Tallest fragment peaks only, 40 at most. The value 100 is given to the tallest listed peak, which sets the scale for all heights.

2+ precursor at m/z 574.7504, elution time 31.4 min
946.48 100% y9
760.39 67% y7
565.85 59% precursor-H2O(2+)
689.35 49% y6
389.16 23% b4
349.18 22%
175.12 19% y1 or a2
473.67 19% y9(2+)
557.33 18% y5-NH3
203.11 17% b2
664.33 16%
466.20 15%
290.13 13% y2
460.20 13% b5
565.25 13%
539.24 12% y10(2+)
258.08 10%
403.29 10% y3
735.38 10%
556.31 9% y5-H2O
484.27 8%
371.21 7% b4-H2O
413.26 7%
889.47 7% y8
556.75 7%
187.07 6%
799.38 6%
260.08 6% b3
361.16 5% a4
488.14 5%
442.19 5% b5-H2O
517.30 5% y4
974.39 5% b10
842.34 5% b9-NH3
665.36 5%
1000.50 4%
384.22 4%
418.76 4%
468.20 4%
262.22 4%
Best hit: AMGEADGNLDR - high
Modifications: none
Monoisotopic mass: 1147.4928 Da
Matched intensity: 76%
Cleavages seen: 9 of 10
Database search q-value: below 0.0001
Protein match: 40S ribosomal protein S21 (AB1Y20_008396, A0AB34IQY2)
Species: Prymnesium parvum

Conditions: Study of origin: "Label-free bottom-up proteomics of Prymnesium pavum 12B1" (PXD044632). In terms of species, the sample is from Prymnesium parvum. Recorded for this sample: strain: 12B1; material: lyophilized cell pellet; extract: tryptic peptides (urea/SDS lysate). Digested with trypsin. Which instrument and fragmentation? Orbitrap Fusion and CID. Fragment masses are of low resolution, good to about 0.5 m/z.